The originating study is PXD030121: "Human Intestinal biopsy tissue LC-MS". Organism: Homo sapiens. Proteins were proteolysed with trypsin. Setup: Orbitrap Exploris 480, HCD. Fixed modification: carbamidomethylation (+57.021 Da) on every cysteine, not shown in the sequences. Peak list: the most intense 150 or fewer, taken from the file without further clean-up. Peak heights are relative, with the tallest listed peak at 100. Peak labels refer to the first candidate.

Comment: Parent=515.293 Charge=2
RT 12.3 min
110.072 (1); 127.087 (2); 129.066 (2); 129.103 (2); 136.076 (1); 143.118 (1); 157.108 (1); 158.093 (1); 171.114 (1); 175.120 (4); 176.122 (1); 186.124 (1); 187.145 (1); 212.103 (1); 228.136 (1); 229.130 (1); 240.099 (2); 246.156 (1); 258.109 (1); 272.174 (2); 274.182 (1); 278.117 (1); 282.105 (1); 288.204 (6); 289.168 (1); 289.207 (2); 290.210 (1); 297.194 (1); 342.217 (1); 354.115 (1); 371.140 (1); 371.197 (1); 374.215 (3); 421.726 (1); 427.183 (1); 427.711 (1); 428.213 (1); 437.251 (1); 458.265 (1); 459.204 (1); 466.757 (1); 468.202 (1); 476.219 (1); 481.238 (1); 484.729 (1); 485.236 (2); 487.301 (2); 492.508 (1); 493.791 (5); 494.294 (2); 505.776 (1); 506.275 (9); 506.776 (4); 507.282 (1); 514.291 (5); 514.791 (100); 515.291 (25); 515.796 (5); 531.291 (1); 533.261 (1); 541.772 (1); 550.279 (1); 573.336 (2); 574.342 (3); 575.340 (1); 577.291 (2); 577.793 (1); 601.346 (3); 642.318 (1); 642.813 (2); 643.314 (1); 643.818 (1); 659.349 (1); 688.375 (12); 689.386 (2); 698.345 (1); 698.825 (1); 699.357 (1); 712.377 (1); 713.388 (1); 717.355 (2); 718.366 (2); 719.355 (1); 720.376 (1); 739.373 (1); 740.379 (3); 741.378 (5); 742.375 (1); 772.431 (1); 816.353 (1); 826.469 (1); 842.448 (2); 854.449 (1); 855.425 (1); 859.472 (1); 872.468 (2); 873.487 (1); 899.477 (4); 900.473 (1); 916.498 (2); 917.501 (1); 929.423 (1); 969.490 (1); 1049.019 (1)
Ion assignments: 175.12 y1 +R, 246.16 y2 +A, 374.22 y3 +Q, 487.30 y4 +I, 601.35 y5 +N, 688.38 y6 +S, 859.47 y7 +K(carb), 916.50 y8 +G, 171.11 b2 +LG, 342.22 b3 +K(carb), 157.11 y1-H2O, 158.09 y1-NH3, 229.13 y2-NH3, 842.45 y7-NH3, 421.73 y7-NH3²⁺, 899.48 y8-NH3, 143.12 a2, 515.29 prec²⁺, 176.12 y1 M+1, 515.80 prec²⁺ M+1, 900.47 y8-NH3 M+1, 917.50 y8 M+1
Best hit: LGK(carb)SNIQAR
P(correct): 90%
Chemical formula: C42H76N16O14
Monoisotopic mass: 1028.5727 Da
Bond coverage: 8 of 8
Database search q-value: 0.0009
Source protein: Chromatin target of PRMT1 protein (CHTOP, Q9Y3Y2)